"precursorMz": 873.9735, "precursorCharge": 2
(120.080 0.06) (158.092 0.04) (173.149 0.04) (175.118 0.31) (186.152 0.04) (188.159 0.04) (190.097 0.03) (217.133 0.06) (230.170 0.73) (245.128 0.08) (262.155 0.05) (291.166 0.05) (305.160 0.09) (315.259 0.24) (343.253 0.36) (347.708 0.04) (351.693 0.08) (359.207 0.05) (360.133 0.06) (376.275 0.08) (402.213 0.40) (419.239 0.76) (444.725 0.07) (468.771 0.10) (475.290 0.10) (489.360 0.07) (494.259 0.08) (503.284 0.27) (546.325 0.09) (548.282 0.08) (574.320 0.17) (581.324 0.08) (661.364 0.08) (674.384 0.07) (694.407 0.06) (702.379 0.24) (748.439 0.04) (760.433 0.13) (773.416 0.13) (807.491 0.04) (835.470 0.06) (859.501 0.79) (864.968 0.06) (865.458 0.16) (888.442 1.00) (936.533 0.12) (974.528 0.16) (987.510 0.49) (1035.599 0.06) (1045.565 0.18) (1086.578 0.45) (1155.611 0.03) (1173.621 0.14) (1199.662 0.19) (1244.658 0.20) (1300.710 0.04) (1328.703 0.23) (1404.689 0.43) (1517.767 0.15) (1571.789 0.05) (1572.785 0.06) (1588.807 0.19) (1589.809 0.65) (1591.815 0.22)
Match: [+229.1629]-LC[+57.0215]AQADVVLEPFR
ID confidence: 99%
Alternative assignments: none close
Modified residues: a TMT 6/10/11-plex tag on the N-terminus and carbamidomethylation on C2
Mass error: -0.7 ppm
Share of listed intensity explained: 78%
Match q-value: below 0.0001
Taxon: Felis catus
Neutral mass: 1745.932 Da
Residues the ladder does not order: P11-F12
Ion assignments:
(120.080 0.06)(immonium F) (158.092 0.04)(y1-NH3) (173.149 0.04)(?) (175.118 0.31)(y1) (186.152 0.04)(?) (188.159 0.04)(?) (190.097 0.03)(?) (217.133 0.06)(internal PF-CO) (230.170 0.73)(whole tag) (245.128 0.08)(internal PF) (262.155 0.05)(?) (291.166 0.05)(?) (305.160 0.09)(y2-NH3) (315.259 0.24)(a1) (343.253 0.36)(b1) (347.708 0.04)(?) (351.693 0.08)(?) (359.207 0.05)(?) (360.133 0.06)(internal C[+57.0215]AQ) (376.275 0.08)(?) (402.213 0.40)(y3-NH3) (419.239 0.76)(y3) (444.725 0.07)(?) (468.771 0.10)(?) (475.290 0.10)(a2) (489.360 0.07)(?) (494.259 0.08)(?) (503.284 0.27)(b2) (546.325 0.09)(a3) (548.282 0.08)(y4) (574.320 0.17)(b3) (581.324 0.08)(?) (661.364 0.08)(y5) (674.384 0.07)(a4) (694.407 0.06)(?) (702.379 0.24)(b4) (748.439 0.04)(?) (760.433 0.13)(y6) (773.416 0.13)(b5) (807.491 0.04)(?) (835.470 0.06)(?) (859.501 0.79)(y7) (864.968 0.06)(p-H2O++) (865.458 0.16)(p-NH3++) (888.442 1.00)(b6) (936.533 0.12)(?) (974.528 0.16)(y8) (987.510 0.49)(b7) (1035.599 0.06)(?) (1045.565 0.18)(y9) (1086.578 0.45)(b8) (1155.611 0.03)(y10-H2O) (1173.621 0.14)(y10) (1199.662 0.19)(b9) (1244.658 0.20)(y11) (1300.710 0.04)(a10) (1328.703 0.23)(b10) (1404.689 0.43)(y12) (1517.767 0.15)(?) (1571.789 0.05)(?) (1572.785 0.06)(?) (1588.807 0.19)(?) (1589.809 0.65)(?) (1591.815 0.22)(?)

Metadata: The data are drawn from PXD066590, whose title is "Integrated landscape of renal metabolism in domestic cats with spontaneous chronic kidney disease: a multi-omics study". Taxon: Felis catus. Recorded for this sample: material: kidney cortex. Proteolysis: trypsin. Tandem mass spectra were obtained on Orbitrap Fusion Lumos.